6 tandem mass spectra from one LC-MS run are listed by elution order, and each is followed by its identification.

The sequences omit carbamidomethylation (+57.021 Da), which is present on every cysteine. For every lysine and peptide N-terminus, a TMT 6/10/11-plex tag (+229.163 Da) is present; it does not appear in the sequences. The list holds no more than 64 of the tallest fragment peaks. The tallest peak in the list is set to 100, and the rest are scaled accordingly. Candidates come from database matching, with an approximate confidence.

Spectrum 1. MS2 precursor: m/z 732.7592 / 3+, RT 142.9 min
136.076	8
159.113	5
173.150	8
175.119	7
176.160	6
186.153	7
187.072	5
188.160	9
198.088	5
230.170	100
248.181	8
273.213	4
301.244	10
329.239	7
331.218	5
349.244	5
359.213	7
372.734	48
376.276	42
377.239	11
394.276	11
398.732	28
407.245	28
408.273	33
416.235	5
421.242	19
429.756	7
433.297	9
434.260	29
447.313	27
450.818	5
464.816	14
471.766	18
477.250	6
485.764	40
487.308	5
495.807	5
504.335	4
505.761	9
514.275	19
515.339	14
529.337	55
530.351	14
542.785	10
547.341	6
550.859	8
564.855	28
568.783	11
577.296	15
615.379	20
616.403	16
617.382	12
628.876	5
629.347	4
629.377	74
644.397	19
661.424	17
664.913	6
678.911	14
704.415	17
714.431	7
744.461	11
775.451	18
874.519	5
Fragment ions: [(376.276, "y1 +K"), (447.313, "y2 +A"), (329.239, "b1 +V"), (408.273, "b3++ +KE"), (464.816, "b4++ +L"), (529.337, "b5++ +E"), (564.855, "b6++ +A"), (629.377, "b7++ +E"), (678.911, "b8++ +V"), (714.431, "b9++ +A"), (530.351, "y3-CH4SO"), (617.382, "y4-CH4SO"), (704.415, "y5-CH4SO"), (775.451, "y6-CH4SO"), (874.519, "y7-CH4SO"), (301.244, "a1"), (230.170, "tag ion")]
Proposed peptide: VKELEAEVASSM(ox)AK isolated at M+1 (0.99)

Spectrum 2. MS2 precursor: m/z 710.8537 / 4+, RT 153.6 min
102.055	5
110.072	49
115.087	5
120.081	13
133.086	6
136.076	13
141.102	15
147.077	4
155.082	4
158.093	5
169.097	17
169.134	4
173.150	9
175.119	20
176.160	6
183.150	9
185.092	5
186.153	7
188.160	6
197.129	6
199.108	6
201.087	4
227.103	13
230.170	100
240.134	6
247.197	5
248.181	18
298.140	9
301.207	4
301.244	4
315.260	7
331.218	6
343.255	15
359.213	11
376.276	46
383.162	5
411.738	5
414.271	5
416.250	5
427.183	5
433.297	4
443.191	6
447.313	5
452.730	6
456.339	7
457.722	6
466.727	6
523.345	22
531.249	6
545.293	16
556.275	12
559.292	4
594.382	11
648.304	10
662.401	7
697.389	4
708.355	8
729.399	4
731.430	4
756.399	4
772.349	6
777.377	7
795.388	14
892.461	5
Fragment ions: [(376.276, "y1 +K"), (523.345, "y2 +F"), (594.382, "y3 +A"), (416.250, "b1 +W"), (545.293, "b2 +E"), (708.355, "b3 +Y"), (795.388, "b4 +S"), (466.727, "b5++ +H"), (531.249, "b6++ +E"), (777.377, "b4-H2O"), (457.722, "b5-H2O++"), (240.134, "internal PAA"), (298.140, "internal EPA"), (427.183, "internal PEAE"), (102.055, "immonium E"), (110.072, "immonium H"), (120.081, "immonium F"), (136.076, "immonium Y"), (230.170, "tag ion")]
Proposed peptide: WEYSHEPAAGSPEAEIM(ox)DAFK isolated at M+1 (0.85)

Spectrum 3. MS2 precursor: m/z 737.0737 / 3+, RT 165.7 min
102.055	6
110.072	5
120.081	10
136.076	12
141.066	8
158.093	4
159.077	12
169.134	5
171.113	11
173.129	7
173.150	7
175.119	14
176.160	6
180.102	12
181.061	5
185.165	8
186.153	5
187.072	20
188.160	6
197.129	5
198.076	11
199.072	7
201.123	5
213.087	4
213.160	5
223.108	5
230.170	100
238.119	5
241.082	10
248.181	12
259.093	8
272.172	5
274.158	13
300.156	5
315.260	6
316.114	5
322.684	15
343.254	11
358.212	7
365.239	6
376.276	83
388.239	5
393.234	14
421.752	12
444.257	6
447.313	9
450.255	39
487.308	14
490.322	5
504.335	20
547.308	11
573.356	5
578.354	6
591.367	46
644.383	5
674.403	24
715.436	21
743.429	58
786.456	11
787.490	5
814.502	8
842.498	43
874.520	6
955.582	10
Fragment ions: [(376.276, "y1 +K"), (504.335, "y2 +Q"), (591.367, "y3 +S"), (393.234, "b1 +Y"), (450.255, "b2 +G"), (547.308, "b3 +P"), (743.429, "b5 +PV"), (842.498, "b6 +V"), (955.582, "b7 +I"), (487.308, "y2-NH3"), (573.356, "y3-H2O"), (674.403, "y4-CH4SO"), (787.490, "y5-CH4SO"), (874.520, "y6-CH4SO"), (365.239, "a1"), (715.436, "a5"), (814.502, "a6"), (159.077, "internal GE-CO"), (169.134, "internal PV-CO"), (171.113, "internal IG"), (173.129, "internal SL-CO"), (185.165, "internal VI-CO"), (187.072, "internal GE"), (197.129, "internal PV"), (201.123, "internal SL"), (213.160, "internal VI"), (241.082, "internal EE-H2O"), (259.093, "internal EE"), (300.156, "internal IGE"), (316.114, "internal GEE"), (102.055, "immonium E"), (136.076, "immonium Y"), (230.170, "tag ion")]
Proposed peptide: YGPPVVIGEESLM(ox)SQK isolated at M+1 (0.99)

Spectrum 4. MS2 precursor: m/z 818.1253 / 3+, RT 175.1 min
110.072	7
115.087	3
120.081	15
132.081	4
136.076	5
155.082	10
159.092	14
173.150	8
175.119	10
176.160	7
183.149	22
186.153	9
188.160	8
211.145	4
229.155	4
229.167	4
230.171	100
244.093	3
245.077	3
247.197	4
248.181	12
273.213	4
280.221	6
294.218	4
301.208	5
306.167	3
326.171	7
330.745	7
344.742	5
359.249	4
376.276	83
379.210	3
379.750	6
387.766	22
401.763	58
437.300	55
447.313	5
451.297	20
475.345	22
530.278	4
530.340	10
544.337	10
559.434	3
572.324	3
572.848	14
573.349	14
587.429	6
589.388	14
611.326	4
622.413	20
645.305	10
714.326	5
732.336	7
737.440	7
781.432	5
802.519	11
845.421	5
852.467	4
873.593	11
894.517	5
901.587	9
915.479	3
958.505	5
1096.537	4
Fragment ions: [(376.276, "y1 +K"), (475.345, "y2 +V"), (622.413, "y3 +F"), (737.440, "y4 +D"), (852.467, "y5 +D"), (1096.537, "y7 +DE"), (587.429, "b1 +K"), (294.218, "b1++"), (344.742, "b2++ +T"), (802.519, "b3 +N"), (401.763, "b3++"), (901.587, "b4 +V"), (451.297, "b4++"), (544.337, "b5++ +W"), (572.848, "b6++ +G"), (359.249, "y1-NH3"), (559.434, "a1"), (873.593, "a4"), (155.082, "internal GP"), (183.149, "internal PI-CO"), (211.145, "internal PI"), (245.077, "internal DE"), (326.171, "internal PID"), (120.081, "immonium F"), (159.092, "immonium W"), (230.171, "tag ion"), (573.349, "b6++ isotope")]
Proposed peptide: KTNVWGPIDEDDFVK isolated at M+2 (0.99)

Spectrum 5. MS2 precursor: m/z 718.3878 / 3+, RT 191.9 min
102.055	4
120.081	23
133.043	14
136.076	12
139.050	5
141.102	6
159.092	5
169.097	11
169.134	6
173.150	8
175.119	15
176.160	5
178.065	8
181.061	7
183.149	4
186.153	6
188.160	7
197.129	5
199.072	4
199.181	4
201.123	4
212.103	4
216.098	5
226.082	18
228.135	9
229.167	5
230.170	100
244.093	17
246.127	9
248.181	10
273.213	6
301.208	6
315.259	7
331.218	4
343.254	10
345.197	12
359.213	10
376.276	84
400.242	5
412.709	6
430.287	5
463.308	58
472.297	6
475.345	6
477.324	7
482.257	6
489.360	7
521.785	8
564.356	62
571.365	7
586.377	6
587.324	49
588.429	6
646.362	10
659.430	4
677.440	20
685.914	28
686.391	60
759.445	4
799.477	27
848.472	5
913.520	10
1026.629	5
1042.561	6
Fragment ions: [(376.276, "y1 +K"), (463.308, "y2 +S"), (564.356, "y3 +T"), (677.440, "y4 +L"), (359.213, "b1 +E"), (472.297, "b2 +I"), (587.324, "b3 +D"), (686.391, "b4 +V"), (799.477, "b5 +L"), (913.520, "b6 +N"), (1042.561, "b7 +E"), (659.430, "y4-H2O"), (331.218, "a1"), (216.098, "internal NE-CO"), (226.082, "internal NE-H2O"), (228.135, "internal LN"), (244.093, "internal NE"), (102.055, "immonium E"), (133.043, "immonium C(cam)"), (230.170, "tag ion")]
Proposed peptide: EIDVLNECCLLTSK isolated at M+1 (0.99)

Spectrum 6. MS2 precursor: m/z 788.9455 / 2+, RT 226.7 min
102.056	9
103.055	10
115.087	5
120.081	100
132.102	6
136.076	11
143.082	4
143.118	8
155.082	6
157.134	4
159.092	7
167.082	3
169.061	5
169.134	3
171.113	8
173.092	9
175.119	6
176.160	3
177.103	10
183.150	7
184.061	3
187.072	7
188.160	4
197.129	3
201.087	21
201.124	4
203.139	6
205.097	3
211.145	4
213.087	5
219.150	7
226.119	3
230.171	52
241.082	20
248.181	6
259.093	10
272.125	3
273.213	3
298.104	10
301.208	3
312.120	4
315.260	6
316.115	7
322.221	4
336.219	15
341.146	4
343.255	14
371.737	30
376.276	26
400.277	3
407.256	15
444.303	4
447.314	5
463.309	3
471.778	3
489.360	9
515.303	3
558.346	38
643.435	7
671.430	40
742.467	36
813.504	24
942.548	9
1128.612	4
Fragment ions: [(132.102, "y1 +L"), (203.139, "y2 +A"), (343.255, "b1 +L"), (444.303, "b2 +T"), (558.346, "b3 +N"), (671.430, "b4 +I"), (742.467, "b5 +A"), (813.504, "b6 +A"), (942.548, "b7 +E"), (1128.612, "b9 +EG"), (315.260, "a1"), (643.435, "a4"), (115.087, "internal AA-CO"), (143.082, "internal AA"), (143.118, "internal VA-CO"), (169.061, "internal EG-H2O"), (171.113, "internal VA"), (173.092, "internal AE-CO"), (177.103, "internal GF-CO"), (187.072, "internal EG"), (201.087, "internal AE"), (205.097, "internal GF"), (241.082, "internal EE-H2O"), (259.093, "internal EE"), (272.125, "internal AAE"), (298.104, "internal EEG-H2O"), (316.115, "internal EEG"), (102.056, "immonium E"), (120.081, "immonium F"), (230.171, "tag ion")]
Proposed peptide: LTNIAAEEGFVAL (0.99)

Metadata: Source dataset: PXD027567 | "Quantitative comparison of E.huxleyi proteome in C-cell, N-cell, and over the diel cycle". The biological source of the sample is Emiliania huxleyi. Proteins were cut into peptides with trypsin. Precursors were fragmented using HCD; instrument: Q Exactive HF.